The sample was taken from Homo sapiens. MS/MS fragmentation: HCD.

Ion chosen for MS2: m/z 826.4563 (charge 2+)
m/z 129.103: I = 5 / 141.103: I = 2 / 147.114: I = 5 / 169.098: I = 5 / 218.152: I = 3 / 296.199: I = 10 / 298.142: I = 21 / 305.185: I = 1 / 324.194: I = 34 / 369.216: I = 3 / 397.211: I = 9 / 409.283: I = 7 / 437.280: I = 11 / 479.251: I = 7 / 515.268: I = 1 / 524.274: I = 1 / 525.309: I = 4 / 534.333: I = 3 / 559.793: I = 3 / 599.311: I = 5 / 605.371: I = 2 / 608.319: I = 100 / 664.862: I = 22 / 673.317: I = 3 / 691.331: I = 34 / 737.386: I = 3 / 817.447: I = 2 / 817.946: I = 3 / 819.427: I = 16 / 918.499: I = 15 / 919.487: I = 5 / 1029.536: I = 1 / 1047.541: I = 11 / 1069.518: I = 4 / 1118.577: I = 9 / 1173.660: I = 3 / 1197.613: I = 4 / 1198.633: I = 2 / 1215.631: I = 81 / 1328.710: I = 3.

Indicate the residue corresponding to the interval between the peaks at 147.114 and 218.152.
That is a gap of 71.038, so it matches alanine (A) (residue mass 71.037).

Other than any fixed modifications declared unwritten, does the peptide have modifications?
Yes, list cyclisation to pyroglutamate on the N-terminus.

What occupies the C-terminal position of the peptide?
K (lysine).

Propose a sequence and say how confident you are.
{"[Gln->pyro-Glu]-QLVLPAEVKPDSSSAK": "99%"}

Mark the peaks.
y1 (147.114), y2 (218.152), y3 (305.185), y5 (479.251), y7 (691.331), y8 (819.427), y9 (918.499), y10 (1047.541), y10++ (524.274), y11 (1118.577), y11++ (559.793), y12 (1215.631), y12++ (608.319), y13 (1328.710), y13++ (664.862), b3 (324.194), b4 (437.280), b5 (534.333), b6 (605.371), b11 (1173.660), y1-H2O (129.103), y7-H2O (673.317), y10-H2O (1029.536), y10-H2O++ (515.268), y12-H2O (1197.613), y12-H2O++ (599.311), a3 (296.199), a4 (409.283), precursor-H2O++ (817.447), precursor-NH3++ (817.946), internal PA-CO (141.103), internal PA (169.098), internal PAE (298.142), internal PAEV (397.211), internal PAEVK (525.309)

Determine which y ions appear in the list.
y1, y2, y3, y5, y7, y8, y9, y10, y11, y12 and y13.

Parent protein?
Dynein axonemal assembly factor 11 (DNAAF11, Q86X45), residues 351 to 366.

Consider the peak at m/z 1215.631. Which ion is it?
Peak m/z 1215.631 -> y12: the last 12 residues (PAEVKPDSSSAK), charge 1+.

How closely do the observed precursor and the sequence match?
Compared with the calculated m/z (826.4487), the error amounts to +9.2 ppm.